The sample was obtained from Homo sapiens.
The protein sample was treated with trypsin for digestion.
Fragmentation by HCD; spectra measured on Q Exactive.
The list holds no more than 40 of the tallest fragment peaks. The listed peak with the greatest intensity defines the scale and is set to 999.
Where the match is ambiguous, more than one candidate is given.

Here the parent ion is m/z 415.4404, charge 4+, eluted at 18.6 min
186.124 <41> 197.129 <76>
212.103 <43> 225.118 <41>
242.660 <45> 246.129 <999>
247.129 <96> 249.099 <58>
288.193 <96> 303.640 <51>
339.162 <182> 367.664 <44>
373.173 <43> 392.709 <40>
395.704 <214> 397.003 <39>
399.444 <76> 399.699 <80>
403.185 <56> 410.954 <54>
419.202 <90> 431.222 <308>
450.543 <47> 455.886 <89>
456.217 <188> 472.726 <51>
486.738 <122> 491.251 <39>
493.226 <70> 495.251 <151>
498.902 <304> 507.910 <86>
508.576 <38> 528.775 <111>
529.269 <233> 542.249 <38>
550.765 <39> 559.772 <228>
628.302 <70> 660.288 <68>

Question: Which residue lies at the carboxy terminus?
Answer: It is arginine (R).

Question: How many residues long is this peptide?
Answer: 13 residues in total.

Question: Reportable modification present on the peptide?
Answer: Yes, oxidation on M1 and carbamidomethylation on C11.

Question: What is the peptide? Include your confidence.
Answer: M(ox)QQHEQALADC(cam)RR (confidence 90%)

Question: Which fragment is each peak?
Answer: 246.129 y3++, 431.222 y7++, 559.772 y9++, 395.704 y6++, 339.162 y5++, 495.251 y8++, 486.738 y8-NH3++, 419.202 y10+++, 399.444 p-CH4SO++++, 628.302 y10++, 660.288 y5-NH3, 303.640 y4++, 212.103 b2-CH4SO, 491.251 y3, 550.765 y9-H2O++